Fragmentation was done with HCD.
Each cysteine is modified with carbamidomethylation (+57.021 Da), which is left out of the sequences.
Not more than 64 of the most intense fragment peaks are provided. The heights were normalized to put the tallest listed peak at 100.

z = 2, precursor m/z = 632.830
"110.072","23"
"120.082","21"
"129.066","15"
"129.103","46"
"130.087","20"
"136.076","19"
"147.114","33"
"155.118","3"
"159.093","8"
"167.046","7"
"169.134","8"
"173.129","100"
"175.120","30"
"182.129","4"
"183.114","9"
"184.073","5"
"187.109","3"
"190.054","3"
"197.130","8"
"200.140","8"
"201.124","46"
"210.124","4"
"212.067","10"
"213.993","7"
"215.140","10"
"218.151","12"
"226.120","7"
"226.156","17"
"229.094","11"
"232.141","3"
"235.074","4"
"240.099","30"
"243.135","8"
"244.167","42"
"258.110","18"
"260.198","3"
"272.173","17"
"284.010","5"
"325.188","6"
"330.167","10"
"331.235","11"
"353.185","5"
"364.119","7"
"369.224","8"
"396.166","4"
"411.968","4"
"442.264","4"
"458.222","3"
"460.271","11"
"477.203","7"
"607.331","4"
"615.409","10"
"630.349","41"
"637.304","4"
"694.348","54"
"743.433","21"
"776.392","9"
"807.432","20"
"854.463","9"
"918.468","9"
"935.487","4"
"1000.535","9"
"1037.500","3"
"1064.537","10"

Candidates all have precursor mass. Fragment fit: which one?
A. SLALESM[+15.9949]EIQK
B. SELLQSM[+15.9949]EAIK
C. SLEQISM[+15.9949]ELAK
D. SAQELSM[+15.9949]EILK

Final answer: C, SLEQISM[+15.9949]ELAK.

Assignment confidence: very high, 99%
Fragment matches:
* 173.129 = a2
* 694.348 = y6
* 129.103 = y1-H2O
* 201.124 = b2
* 630.349 = y6-CH4SO
* 147.114 = y1
* 743.433 = y7-CH4SO
* 130.087 = y1-NH3
* 807.432 = y7
* 218.151 = y2
* 331.235 = y3
* 330.167 = b3
* 1064.537 = y9
* 918.468 = y8-NH3
* 183.114 = b2-H2O
* 1000.535 = y9-CH4SO
* 200.140 = y2-H2O
* 477.203 = ISM[+15.9949]E internal
* 364.119 = SM[+15.9949]E internal
* 935.487 = y8
* 442.264 = y4-H2O
* 458.222 = b4